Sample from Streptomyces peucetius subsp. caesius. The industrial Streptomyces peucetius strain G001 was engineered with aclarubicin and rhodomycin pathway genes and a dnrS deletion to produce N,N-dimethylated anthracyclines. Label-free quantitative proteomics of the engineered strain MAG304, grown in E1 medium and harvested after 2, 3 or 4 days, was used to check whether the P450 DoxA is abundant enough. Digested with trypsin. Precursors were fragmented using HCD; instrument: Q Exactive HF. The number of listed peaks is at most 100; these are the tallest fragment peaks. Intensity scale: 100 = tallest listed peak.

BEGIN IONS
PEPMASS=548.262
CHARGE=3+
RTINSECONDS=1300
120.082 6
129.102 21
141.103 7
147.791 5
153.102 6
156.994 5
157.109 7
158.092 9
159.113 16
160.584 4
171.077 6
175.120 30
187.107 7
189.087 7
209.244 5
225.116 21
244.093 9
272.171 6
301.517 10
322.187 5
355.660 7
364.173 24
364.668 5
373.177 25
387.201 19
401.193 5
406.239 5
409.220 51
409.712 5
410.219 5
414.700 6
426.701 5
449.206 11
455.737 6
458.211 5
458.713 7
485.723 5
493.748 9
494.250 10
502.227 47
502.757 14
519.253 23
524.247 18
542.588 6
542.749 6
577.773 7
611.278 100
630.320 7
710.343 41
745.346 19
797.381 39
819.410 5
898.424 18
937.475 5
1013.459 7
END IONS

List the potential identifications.
RTEDKDTSVSDSFR, confident, 99%

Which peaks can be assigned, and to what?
{"immonium F": 120.08, "y1-H2O": 157.11, "y1-NH3": 158.09, "internal SV-CO": 159.11, "internal TS-H2O": 171.08, "y1": 175.12, "internal SV": 187.11, "internal TS": 189.09, "y2": 322.19, "b6-H2O^2+": 364.17, "b6-NH3^2+": 364.67, "b6^2+": 373.18, "b3": 387.20, "y3": 409.22, "b7-H2O^2+": 414.70, "b8-H2O^2+": 458.21, "b4": 502.23, "y4": 524.25, "precursor-NH3^3+": 542.59, "y5": 611.28, "b5": 630.32, "y6": 710.34, "b6": 745.35, "y7": 797.38, "y8": 898.42, "y9": 1013.46}

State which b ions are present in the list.
b3, b4, b5 and b6.

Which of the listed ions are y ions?
y1, y2, y3, y4, y5, y6, y7, y8 and y9.

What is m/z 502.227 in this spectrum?
At m/z 502.227 the ion is b4, which denotes the first 4 residues (RTED), charge 1+.

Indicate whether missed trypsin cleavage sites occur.
After R1 and K5; 2 in total.